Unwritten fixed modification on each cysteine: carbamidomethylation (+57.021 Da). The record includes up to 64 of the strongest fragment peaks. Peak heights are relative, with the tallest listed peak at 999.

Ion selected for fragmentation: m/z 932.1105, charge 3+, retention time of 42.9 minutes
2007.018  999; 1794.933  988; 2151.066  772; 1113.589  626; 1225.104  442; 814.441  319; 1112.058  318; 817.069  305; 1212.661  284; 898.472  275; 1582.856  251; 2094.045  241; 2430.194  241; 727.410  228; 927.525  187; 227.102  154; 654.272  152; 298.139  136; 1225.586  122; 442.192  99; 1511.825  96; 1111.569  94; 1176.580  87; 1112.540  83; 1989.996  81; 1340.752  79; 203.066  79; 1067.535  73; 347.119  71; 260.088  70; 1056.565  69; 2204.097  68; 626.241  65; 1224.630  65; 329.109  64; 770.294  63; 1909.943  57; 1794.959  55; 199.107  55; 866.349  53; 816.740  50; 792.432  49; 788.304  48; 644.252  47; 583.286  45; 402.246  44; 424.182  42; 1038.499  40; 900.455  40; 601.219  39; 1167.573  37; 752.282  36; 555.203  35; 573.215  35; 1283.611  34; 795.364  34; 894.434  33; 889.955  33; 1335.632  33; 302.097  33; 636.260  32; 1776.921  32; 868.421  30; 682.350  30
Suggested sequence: SDGSPEAGSPDPDAGNKVGEISPVEQVR
Estimated confidence: 99%
Chemical formula: C115H184N34O47
Intensity explained: 71%
Bond coverage: 18 of 27
From protein: Peptidase A1 domain-containing protein (SMACR_07843, A0A8S8ZLD4)
Cleavage: one end was not made by the enzyme
Annotation: 2007.02 (y19), 1794.93 (y17), 2151.07 (y21), 1113.59 (y10), 814.44 (y7), 1212.66 (y11), 1582.86 (y15), 2094.05 (y20), 2430.19 (y24-H2O), 727.41 (y6), 927.53 (y8), 227.10 (internal-PE), 298.14 (internal-PEA), 442.19 (internal-PEAGS), 1511.83 (y14), 1990.00 (y19-NH3), 1340.75 (y12), 203.07 (b2), 347.12 (b4), 260.09 (b3), 1056.57 (y9), 2204.10 (y22-H2O), 626.24 (b7-H2O), 329.11 (b4-H2O), 770.29 (b9-H2O), 199.11 (internal-PE-CO), 788.30 (b9), 644.25 (b7), 583.29 (internal-PDAGNK), 402.25 (y3), 1167.57 (y23-NH3 2+), 555.20 (b6-H2O), 573.22 (b6), 1776.92 (y17-H2O)

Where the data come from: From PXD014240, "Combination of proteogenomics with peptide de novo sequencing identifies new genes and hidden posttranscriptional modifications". The biological material was derived from Sordaria macrospora. Sample details: strain: R19027 (wild type); genotype: wild type; genome: PRJNA391581; material: mycelium; time: 7 days; medium: BMM liquid medium; method: trypsin digestion, pH 8. The proteins underwent trypsin digestion.